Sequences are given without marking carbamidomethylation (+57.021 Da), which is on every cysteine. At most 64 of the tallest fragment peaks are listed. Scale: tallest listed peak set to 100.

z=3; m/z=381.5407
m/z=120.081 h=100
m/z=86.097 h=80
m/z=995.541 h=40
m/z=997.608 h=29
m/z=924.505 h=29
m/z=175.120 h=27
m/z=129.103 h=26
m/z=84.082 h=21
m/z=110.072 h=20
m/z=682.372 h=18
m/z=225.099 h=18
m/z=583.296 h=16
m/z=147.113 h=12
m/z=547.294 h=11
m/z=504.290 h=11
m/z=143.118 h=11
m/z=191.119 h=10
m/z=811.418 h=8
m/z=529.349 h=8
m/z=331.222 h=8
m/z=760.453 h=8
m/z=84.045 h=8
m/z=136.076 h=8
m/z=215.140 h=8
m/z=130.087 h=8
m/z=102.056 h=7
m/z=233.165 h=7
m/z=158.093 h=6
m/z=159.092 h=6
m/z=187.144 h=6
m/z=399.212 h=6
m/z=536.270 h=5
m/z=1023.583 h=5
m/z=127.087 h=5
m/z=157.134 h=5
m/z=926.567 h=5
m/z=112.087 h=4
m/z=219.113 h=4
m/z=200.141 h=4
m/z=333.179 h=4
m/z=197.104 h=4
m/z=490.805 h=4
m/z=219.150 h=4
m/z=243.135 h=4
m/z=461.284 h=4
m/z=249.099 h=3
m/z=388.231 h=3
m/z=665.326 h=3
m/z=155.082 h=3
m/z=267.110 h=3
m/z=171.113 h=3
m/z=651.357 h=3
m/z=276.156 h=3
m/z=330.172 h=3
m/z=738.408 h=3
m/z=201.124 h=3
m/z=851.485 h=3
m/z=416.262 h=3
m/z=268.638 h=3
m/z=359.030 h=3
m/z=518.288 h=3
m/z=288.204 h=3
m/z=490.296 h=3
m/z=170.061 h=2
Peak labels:
  175.120 y1
  331.222 y2
  682.372 y5
  811.418 y6
  924.505 y7
  995.541 y8
  219.113 b2
  158.093 y1-NH3
  333.179 y5-NH3²⁺
  191.119 a2
  215.140 int. IE-CO
  243.135 int. IE
  249.099 int. EH-H2O
  267.110 int. EH
  84.045 imm E-H2O
  86.097 imm L/I
  102.056 imm E
  110.072 imm H
  112.087 imm R-NH3
  120.081 imm F
Putative IDs:
1) FAIEHVDRR, probability 0.98
Modifications: none; Formula: C50H79N17O14; Precursor error: +0.9 ppm; Intensity explained: 56%; Bonds covered: 6 of 8; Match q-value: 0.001; Protein match: 2-dehydro-3-deoxy-D-pentonate aldolase (yagE, A0A7H8U9Y4); Taxon: Enterobacter cloacae; Precursor neutral mass: 1141.600 Da; Residues the ladder does not order: H5-D7

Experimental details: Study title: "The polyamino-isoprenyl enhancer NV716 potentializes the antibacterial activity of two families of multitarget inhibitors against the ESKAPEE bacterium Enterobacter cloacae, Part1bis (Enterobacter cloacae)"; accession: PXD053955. This one is from Enterobacter cloacae. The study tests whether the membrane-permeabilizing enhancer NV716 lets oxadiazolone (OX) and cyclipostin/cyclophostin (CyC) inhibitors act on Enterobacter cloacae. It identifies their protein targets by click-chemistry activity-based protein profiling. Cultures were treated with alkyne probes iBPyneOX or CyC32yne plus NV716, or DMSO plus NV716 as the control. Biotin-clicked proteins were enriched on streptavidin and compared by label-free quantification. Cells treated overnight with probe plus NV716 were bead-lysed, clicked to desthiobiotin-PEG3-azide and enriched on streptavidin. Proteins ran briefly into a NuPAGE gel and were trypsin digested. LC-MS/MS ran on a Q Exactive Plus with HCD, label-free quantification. Recorded for this sample: strain: ATCC 23355; material: cell lysate; extract: streptavidin enrichment of click-labelled proteins. Enzyme used for proteolysis: trypsin. Mass spectrometer: Q Exactive Plus. The peak lists were processed by MaxQuant, which moves fragments of known charge to their 1+ m/z.